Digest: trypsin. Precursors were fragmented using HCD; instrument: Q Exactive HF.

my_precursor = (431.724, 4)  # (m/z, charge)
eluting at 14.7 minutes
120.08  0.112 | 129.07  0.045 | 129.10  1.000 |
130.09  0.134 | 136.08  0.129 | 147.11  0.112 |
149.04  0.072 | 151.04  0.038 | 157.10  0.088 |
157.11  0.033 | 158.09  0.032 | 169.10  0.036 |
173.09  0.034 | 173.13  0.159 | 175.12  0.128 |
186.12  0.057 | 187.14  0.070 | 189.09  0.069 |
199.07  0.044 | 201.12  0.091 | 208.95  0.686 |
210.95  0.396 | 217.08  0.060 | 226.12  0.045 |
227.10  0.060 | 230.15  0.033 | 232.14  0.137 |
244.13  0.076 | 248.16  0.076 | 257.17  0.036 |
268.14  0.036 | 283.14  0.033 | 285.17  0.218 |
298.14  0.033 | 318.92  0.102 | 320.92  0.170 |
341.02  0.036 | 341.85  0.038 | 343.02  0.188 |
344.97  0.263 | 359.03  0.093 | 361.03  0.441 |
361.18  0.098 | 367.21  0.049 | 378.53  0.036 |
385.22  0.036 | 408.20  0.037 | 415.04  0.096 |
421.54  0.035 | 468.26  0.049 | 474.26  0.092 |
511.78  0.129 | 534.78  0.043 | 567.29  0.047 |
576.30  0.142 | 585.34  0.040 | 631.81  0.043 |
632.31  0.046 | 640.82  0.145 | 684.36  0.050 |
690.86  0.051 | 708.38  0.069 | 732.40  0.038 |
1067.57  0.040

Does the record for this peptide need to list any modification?
No reportable modification.

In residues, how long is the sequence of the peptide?
15 residues long.

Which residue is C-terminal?
Arginine, symbol R.

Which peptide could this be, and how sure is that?
#1 KDTVEESARPHLEGR | very strong

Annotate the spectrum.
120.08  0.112 unassigned | 129.07  0.045 unassigned | 129.10  1.000 unassigned |
130.09  0.134 unassigned | 136.08  0.129 unassigned | 147.11  0.112 unassigned |
149.04  0.072 unassigned | 151.04  0.038 unassigned | 157.10  0.088 unassigned |
157.11  0.033 y(1)-H2O | 158.09  0.032 y(1)-NH3 | 169.10  0.036 unassigned |
173.09  0.034 b(3)^2+ | 173.13  0.159 unassigned | 175.12  0.128 y(1) |
186.12  0.057 unassigned | 187.14  0.070 unassigned | 189.09  0.069 unassigned |
199.07  0.044 unassigned | 201.12  0.091 unassigned | 208.95  0.686 unassigned |
210.95  0.396 unassigned | 217.08  0.060 unassigned | 226.12  0.045 b(2)-H2O |
227.10  0.060 b(2)-NH3 | 230.15  0.033 unassigned | 232.14  0.137 y(2) |
244.13  0.076 b(2) | 248.16  0.076 unassigned | 257.17  0.036 unassigned |
268.14  0.036 unassigned | 283.14  0.033 unassigned | 285.17  0.218 unassigned |
298.14  0.033 unassigned | 318.92  0.102 unassigned | 320.92  0.170 unassigned |
341.02  0.036 unassigned | 341.85  0.038 unassigned | 343.02  0.188 unassigned |
344.97  0.263 unassigned | 359.03  0.093 unassigned | 361.03  0.441 unassigned |
361.18  0.098 y(3) | 367.21  0.049 unassigned | 378.53  0.036 unassigned |
385.22  0.036 unassigned | 408.20  0.037 unassigned | 415.04  0.096 unassigned |
421.54  0.035 unassigned | 468.26  0.049 y(8)^2+ | 474.26  0.092 unassigned |
511.78  0.129 y(9)^2+ | 534.78  0.043 unassigned | 567.29  0.047 y(10)-H2O^2+ |
576.30  0.142 y(10)^2+ | 585.34  0.040 unassigned | 631.81  0.043 y(11)-H2O^2+ |
632.31  0.046 y(11)-NH3^2+ | 640.82  0.145 y(11)^2+ | 684.36  0.050 unassigned |
690.86  0.051 unassigned | 708.38  0.069 y(6) | 732.40  0.038 unassigned |
1067.57  0.040 unassigned

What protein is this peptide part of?
NADH:ubiquinone oxidoreductase core subunit V3 (Ndufv3, Q3U422), residues 384 to 398.

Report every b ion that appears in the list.
b2 and b3.